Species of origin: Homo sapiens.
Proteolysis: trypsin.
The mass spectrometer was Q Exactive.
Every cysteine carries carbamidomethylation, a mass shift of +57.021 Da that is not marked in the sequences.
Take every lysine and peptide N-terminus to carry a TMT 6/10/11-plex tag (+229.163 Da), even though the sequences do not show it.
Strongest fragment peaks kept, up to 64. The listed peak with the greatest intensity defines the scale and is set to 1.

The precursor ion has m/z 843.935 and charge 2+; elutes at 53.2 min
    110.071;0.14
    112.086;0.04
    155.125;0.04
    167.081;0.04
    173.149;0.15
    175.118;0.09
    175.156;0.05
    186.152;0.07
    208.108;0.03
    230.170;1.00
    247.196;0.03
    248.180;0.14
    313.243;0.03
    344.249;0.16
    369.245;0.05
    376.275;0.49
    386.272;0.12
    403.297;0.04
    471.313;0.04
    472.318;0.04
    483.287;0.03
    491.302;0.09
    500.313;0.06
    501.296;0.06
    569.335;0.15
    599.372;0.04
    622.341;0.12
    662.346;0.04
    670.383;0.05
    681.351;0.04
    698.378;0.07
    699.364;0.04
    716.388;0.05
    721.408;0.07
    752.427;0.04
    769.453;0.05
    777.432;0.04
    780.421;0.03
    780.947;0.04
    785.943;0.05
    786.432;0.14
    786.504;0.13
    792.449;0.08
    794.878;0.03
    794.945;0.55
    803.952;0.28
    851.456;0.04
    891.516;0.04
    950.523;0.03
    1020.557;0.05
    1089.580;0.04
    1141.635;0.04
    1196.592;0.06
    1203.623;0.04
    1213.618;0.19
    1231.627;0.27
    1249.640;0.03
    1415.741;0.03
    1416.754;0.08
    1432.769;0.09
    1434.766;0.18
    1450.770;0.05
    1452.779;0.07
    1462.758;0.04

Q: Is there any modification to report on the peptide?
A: Yes, the peptide carries phosphorylation on S3.

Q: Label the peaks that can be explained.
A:
m/z 376.275: y1
m/z 491.302: y2
m/z 622.341: y3
m/z 721.408: y4
m/z 792.449: y5
m/z 891.516: y6
m/z 1020.557: y7
m/z 386.272: b1
m/z 500.313: b2
m/z 1089.580: y8-H3PO4
m/z 1203.623: y9-H3PO4
m/z 483.287: b2-NH3
m/z 569.335: b3-H3PO4
m/z 698.378: b4-H3PO4
m/z 1213.618: b9-H3PO4
m/z 472.318: a2
m/z 794.945: p-H3PO4(2+)
m/z 112.086: imm(R-NH3)
m/z 230.170: tag ion

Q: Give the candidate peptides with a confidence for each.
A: RNS(+79.97)EVAVMDK
How sure: firm
Also possible: none found

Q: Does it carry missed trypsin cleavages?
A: Missed cleavages: 1; C-terminal to R1.

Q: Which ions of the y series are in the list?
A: y1, y2, y3, y4, y5, y6 and y7.

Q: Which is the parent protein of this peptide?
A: Apoptosis-stimulating of p53 protein 2 (TP53BP2, Q13625), residues 294 to 303.

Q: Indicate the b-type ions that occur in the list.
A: b1 and b2.